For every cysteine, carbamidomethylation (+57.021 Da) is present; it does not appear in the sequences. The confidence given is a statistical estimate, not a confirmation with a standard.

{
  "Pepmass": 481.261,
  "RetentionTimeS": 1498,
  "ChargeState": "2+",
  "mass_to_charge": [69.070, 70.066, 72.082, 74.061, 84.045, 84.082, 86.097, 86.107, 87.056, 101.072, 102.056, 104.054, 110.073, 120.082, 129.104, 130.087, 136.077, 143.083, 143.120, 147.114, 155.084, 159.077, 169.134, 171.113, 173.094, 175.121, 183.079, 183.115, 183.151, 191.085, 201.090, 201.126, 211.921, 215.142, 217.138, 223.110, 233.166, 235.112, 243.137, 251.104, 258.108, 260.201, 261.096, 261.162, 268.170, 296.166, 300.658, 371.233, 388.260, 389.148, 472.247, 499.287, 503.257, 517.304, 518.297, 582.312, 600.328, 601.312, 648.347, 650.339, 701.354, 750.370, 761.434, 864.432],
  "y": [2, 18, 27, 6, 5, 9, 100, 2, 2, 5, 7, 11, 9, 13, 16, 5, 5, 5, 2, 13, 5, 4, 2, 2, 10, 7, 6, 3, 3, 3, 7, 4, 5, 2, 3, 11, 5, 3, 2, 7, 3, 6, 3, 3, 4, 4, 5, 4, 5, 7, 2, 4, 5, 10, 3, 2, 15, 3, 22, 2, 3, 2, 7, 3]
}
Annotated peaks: 86.097 is Imm-L/I, 648.347 is y5, 129.104 is y1-H2O, 147.114 is y1, 104.054 is Imm-M, 173.094 is a2, 517.304 is y4, 84.082 is Imm-K-NH3, 102.056 is a1, 201.090 is b2, 761.434 is y6, 260.201 is y2, 183.079 is b2-H2O, 130.087 is y1-NH3, 101.072 is Imm-Q, 388.260 is y3, 84.045 is Imm-E-H2O, 371.233 is y3-NH3, 296.166 is b3-H2O
Matches:
* EAIMEQLK | 99%
Mods: none | Explained intensity: 52% | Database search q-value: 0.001 | Precursor neutral mass: 960.507 Da | Termini: one end was not made by the enzyme

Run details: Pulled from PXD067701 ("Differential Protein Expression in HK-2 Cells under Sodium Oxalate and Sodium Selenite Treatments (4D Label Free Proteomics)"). Species sampled: Homo sapiens. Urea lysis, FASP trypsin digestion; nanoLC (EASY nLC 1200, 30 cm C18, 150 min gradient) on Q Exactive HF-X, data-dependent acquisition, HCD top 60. Sample conditions: strain: HK-2; material: cells. The protein sample was treated with trypsin for digestion. Ion dissociation was performed by HCD.